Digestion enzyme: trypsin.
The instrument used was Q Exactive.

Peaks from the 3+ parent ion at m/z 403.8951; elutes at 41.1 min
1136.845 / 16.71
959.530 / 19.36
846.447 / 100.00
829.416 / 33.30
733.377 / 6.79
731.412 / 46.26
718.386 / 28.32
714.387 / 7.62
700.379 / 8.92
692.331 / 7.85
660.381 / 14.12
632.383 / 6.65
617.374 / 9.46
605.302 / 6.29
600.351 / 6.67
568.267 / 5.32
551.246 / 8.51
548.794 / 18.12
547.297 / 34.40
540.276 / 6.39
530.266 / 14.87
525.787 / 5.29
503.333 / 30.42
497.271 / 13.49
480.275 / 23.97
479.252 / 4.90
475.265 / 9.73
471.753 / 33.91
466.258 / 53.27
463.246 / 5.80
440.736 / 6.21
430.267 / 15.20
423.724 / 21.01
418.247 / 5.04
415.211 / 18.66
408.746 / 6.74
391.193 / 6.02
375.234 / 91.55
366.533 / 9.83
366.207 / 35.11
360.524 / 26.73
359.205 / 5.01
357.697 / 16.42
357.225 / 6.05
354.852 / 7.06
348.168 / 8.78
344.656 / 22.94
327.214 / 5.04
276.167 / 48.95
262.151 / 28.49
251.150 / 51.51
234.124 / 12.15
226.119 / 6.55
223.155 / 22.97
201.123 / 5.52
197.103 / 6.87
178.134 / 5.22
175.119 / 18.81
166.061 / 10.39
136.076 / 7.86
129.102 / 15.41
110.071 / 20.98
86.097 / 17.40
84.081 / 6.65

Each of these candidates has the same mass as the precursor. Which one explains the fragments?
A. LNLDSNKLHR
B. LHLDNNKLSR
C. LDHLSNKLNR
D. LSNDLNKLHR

Candidate B: LHLDNNKLSR. How many b and y ions match? 2 for A, 14 for B, 5 for C and 3 for D.

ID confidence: very strong, 99%
Fragment matches: 175.119 -> y1, 262.151 -> y2, 375.234 -> y3, 503.333 -> y4, 617.374 -> y5, 731.412 -> y6, 366.207 -> y6 2+, 846.447 -> y7, 423.724 -> y7 2+, 959.530 -> y8, 480.275 -> y8 2+, 548.794 -> y9 2+, 251.150 -> b2, 479.252 -> b4, 357.225 -> y3-H2O, 600.351 -> y5-NH3, 714.387 -> y6-NH3, 357.697 -> y6-NH3 2+, 829.416 -> y7-NH3, 415.211 -> y7-NH3 2+, 471.753 -> y8-NH3 2+, 540.276 -> y9-NH3 2+, 466.258 -> b8-NH3 2+, 223.155 -> a2, 201.123 -> int LS, 84.081 -> imm. K-NH3, 86.097 -> imm. L/I, 110.071 -> imm. H